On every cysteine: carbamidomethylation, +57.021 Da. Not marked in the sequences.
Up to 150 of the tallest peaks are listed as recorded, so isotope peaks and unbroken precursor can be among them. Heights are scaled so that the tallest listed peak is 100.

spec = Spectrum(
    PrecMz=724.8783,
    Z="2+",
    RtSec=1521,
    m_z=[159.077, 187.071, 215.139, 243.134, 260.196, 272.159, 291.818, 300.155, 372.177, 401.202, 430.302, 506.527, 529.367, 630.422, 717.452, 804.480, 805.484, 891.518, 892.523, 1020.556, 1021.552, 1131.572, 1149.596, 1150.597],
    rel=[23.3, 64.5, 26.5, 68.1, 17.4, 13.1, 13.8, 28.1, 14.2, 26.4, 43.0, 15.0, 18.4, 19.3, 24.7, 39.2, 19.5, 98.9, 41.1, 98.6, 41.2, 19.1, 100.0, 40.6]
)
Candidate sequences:
1. GEIEESSSTVGLLK - 0.99
Modified residues: none; Monoisotopic mass: 1447.7406 Da; Intensity explained: 94%; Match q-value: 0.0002; Precursor neutral mass: 1447.742 Da; Order not fixed by the main ion series: G1-E2, G11-L12, L13-K14
Fragment annotation: a2 at 159.077, b2 at 187.071, EI-CO internal at 215.139, EI internal at 243.134, y2 at 260.196, a3 at 272.159, b3 at 300.155, EIE internal at 372.177, y4 at 430.302, y5 at 529.367, y6 at 630.422, y7 at 717.452, y8 at 804.480, y8 M+1 at 805.484, y9 at 891.518, y9 M+1 at 892.523, y10 at 1020.556, y10 M+1 at 1021.552, y11-H2O at 1131.572, y11 at 1149.596, y11 M+1 at 1150.597

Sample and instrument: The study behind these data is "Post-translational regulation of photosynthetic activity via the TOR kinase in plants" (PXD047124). Derived from Nicotiana benthamiana. Agroinfiltrated leaves; biotin-labelled proteins enriched on streptavidin beads, or GFP-fusions immunoprecipitated with anti-GFP nanobody beads; on-bead or S-trap trypsin digestion; C18 nanoLC, Q Exactive Plus positive mode, top-10 DDA. Sample conditions: material: leaf; treatment: biotin labelling; extract: streptavidin enrichment of biotinylated proteins. The proteins underwent trypsin digestion. Note that fragmentation was by HCD.